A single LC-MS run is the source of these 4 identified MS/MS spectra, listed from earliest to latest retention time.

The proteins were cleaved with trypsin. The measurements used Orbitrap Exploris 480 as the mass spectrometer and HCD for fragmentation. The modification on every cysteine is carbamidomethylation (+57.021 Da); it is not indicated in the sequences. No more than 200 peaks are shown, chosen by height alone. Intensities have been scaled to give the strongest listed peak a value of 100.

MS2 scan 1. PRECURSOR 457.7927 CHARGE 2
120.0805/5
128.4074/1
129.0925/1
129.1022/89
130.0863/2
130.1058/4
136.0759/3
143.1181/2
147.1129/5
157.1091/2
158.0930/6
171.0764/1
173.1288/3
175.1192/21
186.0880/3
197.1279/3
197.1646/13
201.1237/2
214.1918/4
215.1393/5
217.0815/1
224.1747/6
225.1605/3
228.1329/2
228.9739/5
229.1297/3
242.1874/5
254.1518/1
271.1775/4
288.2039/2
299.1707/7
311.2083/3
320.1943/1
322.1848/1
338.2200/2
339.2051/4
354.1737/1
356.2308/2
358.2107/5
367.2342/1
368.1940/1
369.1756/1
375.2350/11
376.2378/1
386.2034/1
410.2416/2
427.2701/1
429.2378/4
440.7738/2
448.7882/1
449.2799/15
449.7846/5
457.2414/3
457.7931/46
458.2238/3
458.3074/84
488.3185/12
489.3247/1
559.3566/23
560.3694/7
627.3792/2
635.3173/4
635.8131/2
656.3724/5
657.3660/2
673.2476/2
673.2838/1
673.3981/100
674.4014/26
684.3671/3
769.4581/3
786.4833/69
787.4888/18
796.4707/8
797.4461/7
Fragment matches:
| m/z | ion |
|---|---|
| 175.1192 | y(1) |
| 288.2039 | y(2) |
| 375.2350 | y(3) |
| 488.3185 | y(4) |
| 559.3566 | y(5) |
| 673.3981 | y(6) |
| 786.4833 | y(7) |
| 242.1874 | b(2) |
| 356.2308 | b(3) |
| 427.2701 | b(4) |
| 627.3792 | b(6) |
| 157.1091 | y(1)-H2O |
| 158.0930 | y(1)-NH3 |
| 271.1775 | y(2)-NH3 |
| 358.2107 | y(3)-NH3 |
| 656.3724 | y(6)-NH3 |
| 769.4581 | y(7)-NH3 |
| 224.1747 | b(2)-H2O |
| 225.1605 | b(2)-NH3 |
| 338.2200 | b(3)-H2O |
| 339.2051 | b(3)-NH3 |
| 410.2416 | b(4)-NH3 |
| 214.1918 | a(2) |
| 448.7882 | prec-H2O(2+) |
| 449.2799 | prec-NH3(2+) |
| 457.7931 | prec(2+) |
| 173.1288 | internal IS-CO |
| 186.0880 | internal NA |
| 201.1237 | internal IS |
| 228.1329 | internal LN |
| 299.1707 | internal LNA |
| 386.2034 | internal NAIS |
| 376.2378 | y(3) iso1 |
| 449.7846 | prec-NH3(2+) iso1 |
| 489.3247 | y(4) iso1 |
| 674.4014 | y(6) iso1 |
| 787.4888 | y(7) iso1 |
Assignment: KLNAISLR
Match probability: 99%
Calculated mass: 913.5709 Da
Mass error: -0.1 ppm
Measured neutral mass: 913.571 Da

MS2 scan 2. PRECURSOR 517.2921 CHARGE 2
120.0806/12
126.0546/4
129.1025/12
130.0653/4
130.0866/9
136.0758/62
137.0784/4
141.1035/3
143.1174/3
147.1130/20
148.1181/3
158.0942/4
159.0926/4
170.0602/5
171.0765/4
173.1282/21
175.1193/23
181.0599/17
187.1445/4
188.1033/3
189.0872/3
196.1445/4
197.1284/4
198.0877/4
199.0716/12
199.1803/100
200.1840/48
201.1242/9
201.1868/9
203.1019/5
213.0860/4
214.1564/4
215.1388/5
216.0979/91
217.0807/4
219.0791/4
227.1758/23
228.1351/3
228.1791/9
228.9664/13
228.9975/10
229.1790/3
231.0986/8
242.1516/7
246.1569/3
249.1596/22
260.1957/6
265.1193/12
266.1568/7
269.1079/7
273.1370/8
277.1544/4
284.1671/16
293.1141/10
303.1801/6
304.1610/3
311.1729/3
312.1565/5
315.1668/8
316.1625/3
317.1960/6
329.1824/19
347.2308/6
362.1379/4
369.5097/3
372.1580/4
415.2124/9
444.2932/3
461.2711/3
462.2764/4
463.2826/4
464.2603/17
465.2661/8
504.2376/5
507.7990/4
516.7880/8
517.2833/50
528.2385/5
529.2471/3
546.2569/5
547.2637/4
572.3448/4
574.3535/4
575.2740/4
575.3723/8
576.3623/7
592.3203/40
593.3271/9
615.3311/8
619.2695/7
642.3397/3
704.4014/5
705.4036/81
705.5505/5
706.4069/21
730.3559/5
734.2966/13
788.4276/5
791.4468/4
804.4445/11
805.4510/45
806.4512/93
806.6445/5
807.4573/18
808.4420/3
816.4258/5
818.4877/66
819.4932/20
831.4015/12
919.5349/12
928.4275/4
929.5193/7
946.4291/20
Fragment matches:
| m/z | ion |
|---|---|
| 175.1193 | y(1) |
| 246.1569 | y(2) |
| 317.1960 | y(3) |
| 464.2603 | y(4) |
| 592.3203 | y(5) |
| 705.4036 | y(6) |
| 818.4877 | y(7) |
| 216.0979 | b(2) |
| 329.1824 | b(3) |
| 788.4276 | b(7) |
| 158.0942 | y(1)-NH3 |
| 929.5193 | y(8)-NH3 |
| 198.0877 | b(2)-H2O |
| 199.0716 | b(2)-NH3 |
| 311.1729 | b(3)-H2O |
| 312.1565 | b(3)-NH3 |
| 188.1033 | a(2) |
| 120.0806 | imm(F) |
| 465.2661 | y(4) iso1 |
| 593.3271 | y(5) iso1 |
| 706.4069 | y(6) iso1 |
| 819.4932 | y(7) iso1 |
Assignment: SQILQFAAR
Match probability: 99%
Calculated mass: 1032.5716 Da
Mass error: -1.9 ppm
Measured neutral mass: 1032.570 Da

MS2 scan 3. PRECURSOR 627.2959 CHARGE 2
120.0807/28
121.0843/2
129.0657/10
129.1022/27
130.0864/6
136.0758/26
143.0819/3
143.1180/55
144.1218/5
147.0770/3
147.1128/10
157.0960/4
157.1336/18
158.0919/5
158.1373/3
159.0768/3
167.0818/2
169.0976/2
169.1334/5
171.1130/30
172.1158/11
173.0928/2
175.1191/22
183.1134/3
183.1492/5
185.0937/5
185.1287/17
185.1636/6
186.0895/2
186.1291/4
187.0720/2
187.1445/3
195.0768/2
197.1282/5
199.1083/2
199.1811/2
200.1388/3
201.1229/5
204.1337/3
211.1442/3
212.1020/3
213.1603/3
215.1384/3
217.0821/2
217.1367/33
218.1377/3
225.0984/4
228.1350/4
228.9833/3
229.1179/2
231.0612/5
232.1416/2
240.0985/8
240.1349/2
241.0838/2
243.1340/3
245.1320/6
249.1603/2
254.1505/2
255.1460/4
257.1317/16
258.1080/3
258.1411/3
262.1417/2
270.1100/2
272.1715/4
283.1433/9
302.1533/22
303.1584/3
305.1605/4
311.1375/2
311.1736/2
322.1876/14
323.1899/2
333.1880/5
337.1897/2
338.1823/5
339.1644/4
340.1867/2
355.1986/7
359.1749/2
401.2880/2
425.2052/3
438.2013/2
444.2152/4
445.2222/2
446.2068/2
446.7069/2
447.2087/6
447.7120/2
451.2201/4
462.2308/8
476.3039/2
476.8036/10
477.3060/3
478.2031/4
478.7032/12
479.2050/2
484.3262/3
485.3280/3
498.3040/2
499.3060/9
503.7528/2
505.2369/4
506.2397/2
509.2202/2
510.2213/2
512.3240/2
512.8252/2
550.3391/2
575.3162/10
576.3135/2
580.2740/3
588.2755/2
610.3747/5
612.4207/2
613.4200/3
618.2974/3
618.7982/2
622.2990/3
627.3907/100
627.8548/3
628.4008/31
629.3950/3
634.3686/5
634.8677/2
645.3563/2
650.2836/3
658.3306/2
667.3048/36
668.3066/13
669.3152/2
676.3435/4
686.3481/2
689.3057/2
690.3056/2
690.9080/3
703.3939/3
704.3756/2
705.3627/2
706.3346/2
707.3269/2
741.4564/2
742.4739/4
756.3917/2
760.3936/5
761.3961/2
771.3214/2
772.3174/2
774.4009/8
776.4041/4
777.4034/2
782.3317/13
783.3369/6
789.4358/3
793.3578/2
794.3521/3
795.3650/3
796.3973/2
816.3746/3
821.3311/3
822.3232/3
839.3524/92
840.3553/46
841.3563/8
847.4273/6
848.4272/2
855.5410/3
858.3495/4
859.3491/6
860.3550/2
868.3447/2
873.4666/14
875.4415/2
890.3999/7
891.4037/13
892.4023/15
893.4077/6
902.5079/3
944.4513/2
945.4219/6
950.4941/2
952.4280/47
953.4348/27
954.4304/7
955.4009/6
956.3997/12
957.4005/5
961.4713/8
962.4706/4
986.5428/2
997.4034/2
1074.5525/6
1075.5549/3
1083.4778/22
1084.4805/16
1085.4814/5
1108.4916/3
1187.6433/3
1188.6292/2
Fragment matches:
| m/z | ion |
|---|---|
| 175.1191 | y(1) |
| 322.1876 | y(2) |
| 580.2740 | y(4) |
| 667.3048 | y(5) |
| 782.3317 | y(6) |
| 839.3524 | y(7) |
| 1083.4778 | y(9) |
| 171.1130 | b(2) |
| 302.1533 | b(3) |
| 158.0919 | y(1)-NH3 |
| 305.1605 | y(2)-NH3 |
| 650.2836 | y(5)-NH3 |
| 822.3232 | y(7)-NH3 |
| 143.1180 | a(2) |
| 217.0821 | internal SE |
| 217.1367 | internal IM-CO |
| 245.1320 | internal IM |
| 120.0807 | imm(F) |
| 121.0843 | imm(F) iso1 |
| 144.1218 | a(2) iso1 |
| 218.1377 | internal IM-CO iso1 |
| 303.1584 | b(3) iso1 |
| 323.1899 | y(2) iso1 |
| 668.3066 | y(5) iso1 |
| 669.3152 | y(5) iso2 |
| 783.3369 | y(6) iso1 |
| 840.3553 | y(7) iso1 |
| 841.3563 | y(7) iso2 |
| 1084.4805 | y(9) iso1 |
| 1085.4814 | y(9) iso2 |
Assignment: GIMLGDSEEFR
Match probability: 99%
Calculated mass: 1252.5758 Da
Mass error: +1.2 ppm
Measured neutral mass: 1252.577 Da

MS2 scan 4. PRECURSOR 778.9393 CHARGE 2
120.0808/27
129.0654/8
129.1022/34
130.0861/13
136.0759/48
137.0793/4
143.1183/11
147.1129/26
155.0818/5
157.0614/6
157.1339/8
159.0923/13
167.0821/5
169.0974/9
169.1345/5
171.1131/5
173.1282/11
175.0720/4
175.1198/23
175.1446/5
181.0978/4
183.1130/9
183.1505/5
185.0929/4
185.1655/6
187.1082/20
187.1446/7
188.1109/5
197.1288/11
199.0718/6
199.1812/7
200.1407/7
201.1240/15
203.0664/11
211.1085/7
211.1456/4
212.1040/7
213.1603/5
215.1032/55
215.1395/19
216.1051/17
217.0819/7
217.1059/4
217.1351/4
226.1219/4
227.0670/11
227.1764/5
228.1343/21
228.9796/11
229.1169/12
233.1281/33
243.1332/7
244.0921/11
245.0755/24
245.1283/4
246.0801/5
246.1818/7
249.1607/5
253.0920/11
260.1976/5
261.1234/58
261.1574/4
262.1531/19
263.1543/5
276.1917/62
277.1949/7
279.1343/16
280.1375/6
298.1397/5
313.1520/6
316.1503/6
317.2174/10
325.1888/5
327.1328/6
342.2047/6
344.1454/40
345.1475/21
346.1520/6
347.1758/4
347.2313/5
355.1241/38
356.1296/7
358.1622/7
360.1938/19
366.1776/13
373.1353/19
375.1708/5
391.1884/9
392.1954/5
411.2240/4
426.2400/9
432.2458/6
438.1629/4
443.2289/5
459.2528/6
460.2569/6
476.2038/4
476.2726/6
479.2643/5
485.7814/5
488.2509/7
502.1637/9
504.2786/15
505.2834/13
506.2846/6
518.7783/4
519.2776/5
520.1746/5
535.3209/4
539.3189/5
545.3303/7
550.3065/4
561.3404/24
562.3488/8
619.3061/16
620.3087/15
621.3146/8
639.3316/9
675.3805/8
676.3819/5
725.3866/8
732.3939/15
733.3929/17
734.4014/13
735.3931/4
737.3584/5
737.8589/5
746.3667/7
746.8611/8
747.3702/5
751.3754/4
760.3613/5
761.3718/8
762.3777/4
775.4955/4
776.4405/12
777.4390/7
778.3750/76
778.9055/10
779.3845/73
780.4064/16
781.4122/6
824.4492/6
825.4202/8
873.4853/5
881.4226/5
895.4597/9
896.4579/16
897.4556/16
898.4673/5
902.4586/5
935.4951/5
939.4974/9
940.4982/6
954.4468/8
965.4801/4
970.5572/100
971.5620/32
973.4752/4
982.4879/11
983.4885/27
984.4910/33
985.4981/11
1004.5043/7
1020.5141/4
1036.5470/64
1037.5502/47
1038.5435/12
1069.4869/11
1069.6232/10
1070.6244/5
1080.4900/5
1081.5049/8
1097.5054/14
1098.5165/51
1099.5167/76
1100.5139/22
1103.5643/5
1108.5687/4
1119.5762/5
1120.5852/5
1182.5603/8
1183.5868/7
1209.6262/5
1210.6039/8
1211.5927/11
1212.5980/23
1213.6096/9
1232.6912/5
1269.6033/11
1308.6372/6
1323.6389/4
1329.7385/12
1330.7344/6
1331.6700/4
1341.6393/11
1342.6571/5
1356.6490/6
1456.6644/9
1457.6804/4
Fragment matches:
| m/z | ion |
|---|---|
| 147.1129 | y(1) |
| 246.1818 | y(2) |
| 432.2458 | y(4) |
| 545.3303 | y(5) |
| 970.5572 | y(9) |
| 485.7814 | y(9)(2+) |
| 1069.6232 | y(10) |
| 535.3209 | y(10)(2+) |
| 1232.6912 | y(11) |
| 1329.7385 | y(12) |
| 228.1343 | b(2) |
| 325.1888 | b(3) |
| 488.2509 | b(4) |
| 129.1022 | y(1)-H2O |
| 130.0861 | y(1)-NH3 |
| 211.1085 | b(2)-NH3 |
| 200.1407 | a(2) |
| 460.2569 | a(4) |
| 136.0759 | imm(Y) |
| 137.0793 | imm(Y) iso1 |
| 971.5620 | y(9) iso1 |
| 1070.6244 | y(10) iso1 |
| 1330.7344 | y(12) iso1 |
Assignment: LNPYVPSQIIGEVK
Match probability: 99%
Calculated mass: 1555.8610 Da
Mass error: +2.0 ppm
Measured neutral mass: 1555.864 Da